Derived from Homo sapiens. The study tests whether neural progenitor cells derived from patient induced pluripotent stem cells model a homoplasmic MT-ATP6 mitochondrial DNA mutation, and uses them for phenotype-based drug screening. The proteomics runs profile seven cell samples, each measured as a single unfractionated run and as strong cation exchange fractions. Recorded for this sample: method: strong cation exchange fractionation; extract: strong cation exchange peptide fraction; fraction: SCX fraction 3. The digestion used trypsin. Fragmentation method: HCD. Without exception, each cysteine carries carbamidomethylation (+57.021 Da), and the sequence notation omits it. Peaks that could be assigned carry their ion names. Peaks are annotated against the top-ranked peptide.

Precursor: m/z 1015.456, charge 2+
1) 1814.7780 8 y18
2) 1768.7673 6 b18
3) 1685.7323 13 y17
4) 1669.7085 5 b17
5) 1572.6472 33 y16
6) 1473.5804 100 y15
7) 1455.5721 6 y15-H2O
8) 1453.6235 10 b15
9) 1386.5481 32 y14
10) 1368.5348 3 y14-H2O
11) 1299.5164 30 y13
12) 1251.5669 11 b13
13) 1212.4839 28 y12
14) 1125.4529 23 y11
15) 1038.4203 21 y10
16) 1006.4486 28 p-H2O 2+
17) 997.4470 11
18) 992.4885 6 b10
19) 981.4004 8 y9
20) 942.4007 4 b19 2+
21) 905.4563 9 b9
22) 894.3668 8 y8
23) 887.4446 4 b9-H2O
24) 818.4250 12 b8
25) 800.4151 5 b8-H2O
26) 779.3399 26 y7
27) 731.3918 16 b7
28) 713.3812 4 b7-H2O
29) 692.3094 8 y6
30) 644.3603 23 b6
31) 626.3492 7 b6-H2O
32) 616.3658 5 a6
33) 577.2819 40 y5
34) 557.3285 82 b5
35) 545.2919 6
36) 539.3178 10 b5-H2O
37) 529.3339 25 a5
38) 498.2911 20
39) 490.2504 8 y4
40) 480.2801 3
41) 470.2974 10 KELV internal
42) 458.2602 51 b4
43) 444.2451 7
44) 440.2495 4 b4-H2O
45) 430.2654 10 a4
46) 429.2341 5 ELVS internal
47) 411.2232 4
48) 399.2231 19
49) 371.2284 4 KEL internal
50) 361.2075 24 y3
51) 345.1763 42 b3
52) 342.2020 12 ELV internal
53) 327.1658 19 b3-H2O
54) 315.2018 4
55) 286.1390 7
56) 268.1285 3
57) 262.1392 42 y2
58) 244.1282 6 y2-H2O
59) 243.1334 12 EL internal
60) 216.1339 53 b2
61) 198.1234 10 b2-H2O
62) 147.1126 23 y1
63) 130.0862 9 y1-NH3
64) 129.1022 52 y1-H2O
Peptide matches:
  SKELVSSSSSGSDSDSEVDK (0.99)
Theoretical neutral mass: 2028.8971 Da
Bonds covered: 18 of 19
Protein: Activated RNA polymerase II transcriptional coactivator p15 (SUB1, P53999)
Location: 4-23
Taxon: Homo sapiens
Neutral mass: 2028.897 Da
Residues the ladder does not order: S1-K2